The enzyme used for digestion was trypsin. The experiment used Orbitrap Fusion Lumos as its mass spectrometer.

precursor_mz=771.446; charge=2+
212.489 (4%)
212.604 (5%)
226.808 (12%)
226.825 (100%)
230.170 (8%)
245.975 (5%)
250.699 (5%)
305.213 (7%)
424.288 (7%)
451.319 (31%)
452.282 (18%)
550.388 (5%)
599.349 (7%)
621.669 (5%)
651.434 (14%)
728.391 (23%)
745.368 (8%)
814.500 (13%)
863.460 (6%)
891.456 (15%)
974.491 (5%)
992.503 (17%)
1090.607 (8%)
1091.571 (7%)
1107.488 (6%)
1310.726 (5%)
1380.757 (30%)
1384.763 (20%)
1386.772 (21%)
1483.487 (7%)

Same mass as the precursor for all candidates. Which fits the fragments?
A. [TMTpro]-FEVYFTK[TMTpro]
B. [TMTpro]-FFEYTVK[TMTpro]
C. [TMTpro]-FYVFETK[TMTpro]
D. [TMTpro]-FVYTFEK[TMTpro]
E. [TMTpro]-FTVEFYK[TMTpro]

Result: B, [TMTpro]-FFEYTVK[TMTpro]. Per candidate, the matched b and y ions number 4 for A, 11 for B, 4 for C, 4 for D and 4 for E.

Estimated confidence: high
Assigned peaks: {"305.213": "intact tag", "424.288": "a1", "451.319": "y1", "452.282": "b1", "550.388": "y2", "599.349": "b2", "651.434": "y3", "728.391": "b3", "814.500": "y4", "863.460": "a4", "891.456": "b4", "974.491": "b5-H2O", "992.503": "b5", "1090.607": "y6", "1091.571": "b6"}